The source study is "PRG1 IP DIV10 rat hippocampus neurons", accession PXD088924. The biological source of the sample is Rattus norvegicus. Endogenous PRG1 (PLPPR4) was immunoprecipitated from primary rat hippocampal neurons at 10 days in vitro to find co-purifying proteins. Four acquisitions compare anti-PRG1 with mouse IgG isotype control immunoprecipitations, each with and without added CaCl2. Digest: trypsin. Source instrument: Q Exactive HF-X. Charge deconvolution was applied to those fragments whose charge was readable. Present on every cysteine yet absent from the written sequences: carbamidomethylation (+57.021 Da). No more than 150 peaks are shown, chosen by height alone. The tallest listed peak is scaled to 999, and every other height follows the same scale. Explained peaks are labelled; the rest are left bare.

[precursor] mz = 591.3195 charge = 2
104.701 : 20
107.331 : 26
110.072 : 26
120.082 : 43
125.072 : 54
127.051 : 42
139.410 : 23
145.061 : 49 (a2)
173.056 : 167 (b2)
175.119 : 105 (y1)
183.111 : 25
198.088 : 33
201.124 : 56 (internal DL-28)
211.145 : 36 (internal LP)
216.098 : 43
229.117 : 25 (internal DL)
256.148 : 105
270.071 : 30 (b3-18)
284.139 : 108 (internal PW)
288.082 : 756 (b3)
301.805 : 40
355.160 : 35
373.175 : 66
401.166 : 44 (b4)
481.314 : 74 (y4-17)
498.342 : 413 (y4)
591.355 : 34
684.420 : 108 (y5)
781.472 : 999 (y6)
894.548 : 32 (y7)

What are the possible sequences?
N[Deamidated]GDLPWPLLR (confidence 98%)

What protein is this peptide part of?
Dihydrofolate reductase (Dhfr, Q920D2), residues 20 to 29.

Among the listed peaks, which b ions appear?
b2, b3 and b4.

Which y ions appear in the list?
y1, y4, y5, y6 and y7.